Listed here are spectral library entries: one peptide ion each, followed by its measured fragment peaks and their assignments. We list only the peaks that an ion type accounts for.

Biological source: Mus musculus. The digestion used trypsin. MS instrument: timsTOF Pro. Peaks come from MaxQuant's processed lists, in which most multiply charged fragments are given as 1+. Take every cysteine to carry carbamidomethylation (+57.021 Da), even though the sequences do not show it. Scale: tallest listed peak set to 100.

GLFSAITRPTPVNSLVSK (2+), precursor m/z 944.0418
234.141,2 y2
333.212,6 y3
405.211,2 b4
533.332,5 y5
690.390,1 b7
843.498,3 y8
858.984,2 y16 2+
935.035,2 parent-H2O 2+
1044.586,3 b10
1180.667,2 y11-NH3
1240.714,1 b12
1298.768,1 y12
1569.888,2 y15
1887.071,100 parent
Est. probability: 0.99

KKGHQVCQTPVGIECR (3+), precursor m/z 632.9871
335.147,2 y2
367.185,2 y6 2+
372.131,3 int CQT-H2O
390.141,2 int CQT
415.714,5 y7 2+
451.271,4 b4
464.189,5 y3
475.232,3 b8-NH3 2+
650.409,3 a6
660.847,3 b12 2+
661.374,6 b6-NH3
678.405,7 b6
733.370,11 y6
830.416,100 y7
838.435,7 b7
913.463,1 y8-H2O
914.444,1 y8-NH3
931.467,9 y8
966.478,14 b8
1039.547,6 a9
1049.530,13 b9-H2O
1059.536,2 y9
1067.535,28 b9
1246.627,2 b11-NH3
1896.952,40 parent
Est. probability: 0.99

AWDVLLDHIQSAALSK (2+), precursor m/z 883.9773
216.132,4 y2-H2O
347.231,3 y3
373.147,16 b3
472.214,9 b4
576.330,11 y6
585.306,6 b5
697.907,3 y13 2+
698.386,5 b6
755.415,8 y14 2+
813.414,8 b7
817.482,6 y8
875.467,5 parent-NH3 2+
954.534,8 y9
1069.567,15 y10
1182.648,8 y11
1278.653,5 b11
1332.667,4 b12-NH3
1533.825,3 b14
1695.925,9 y15
1766.938,100 parent
Est. probability: 0.99